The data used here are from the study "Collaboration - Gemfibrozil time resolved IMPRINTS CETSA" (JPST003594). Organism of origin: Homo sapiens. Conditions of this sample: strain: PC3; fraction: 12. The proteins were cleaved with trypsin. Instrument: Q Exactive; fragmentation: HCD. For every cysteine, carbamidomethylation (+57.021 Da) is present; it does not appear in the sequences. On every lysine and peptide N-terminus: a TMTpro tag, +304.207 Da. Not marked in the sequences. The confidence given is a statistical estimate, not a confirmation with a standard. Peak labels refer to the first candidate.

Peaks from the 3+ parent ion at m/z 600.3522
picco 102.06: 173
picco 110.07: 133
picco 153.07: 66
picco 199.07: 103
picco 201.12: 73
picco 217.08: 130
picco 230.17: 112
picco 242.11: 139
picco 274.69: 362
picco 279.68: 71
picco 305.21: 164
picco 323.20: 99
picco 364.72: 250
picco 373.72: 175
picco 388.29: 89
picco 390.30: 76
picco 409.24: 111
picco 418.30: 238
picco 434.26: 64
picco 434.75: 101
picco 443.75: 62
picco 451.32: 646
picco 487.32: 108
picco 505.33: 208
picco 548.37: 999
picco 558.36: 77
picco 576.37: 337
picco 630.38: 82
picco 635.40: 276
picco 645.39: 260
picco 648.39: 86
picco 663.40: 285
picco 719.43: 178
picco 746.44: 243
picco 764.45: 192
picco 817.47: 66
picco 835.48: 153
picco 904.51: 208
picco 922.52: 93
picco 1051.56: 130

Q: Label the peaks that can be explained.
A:
y2: 548.37
y1: 451.32
y2 2+: 274.69
b3: 576.37
b4: 663.40
y3: 635.40
b4-H2O: 645.39
b5-H2O: 746.44
b1: 418.30
b7-H2O: 904.51
b2: 505.33
b5: 764.45
immonium E: 102.06
whole tag: 305.21
b6: 835.48
b8: 1051.56
int(SE): 217.08
b2-H2O: 487.32
int(SE-H2O): 199.07
b7: 922.52
b3-H2O: 558.36
a1: 390.30
int(LS): 201.12
b6-H2O: 817.47

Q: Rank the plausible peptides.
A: LSASTASELSPK, 99%

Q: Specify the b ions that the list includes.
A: b1, b2, b3, b4, b5, b6, b7 and b8.

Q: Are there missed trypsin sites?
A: Zero.

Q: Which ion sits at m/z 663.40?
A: m/z: 663.40 | Ion: b4 | Description: the first 4 residues (LSAS), charge 1+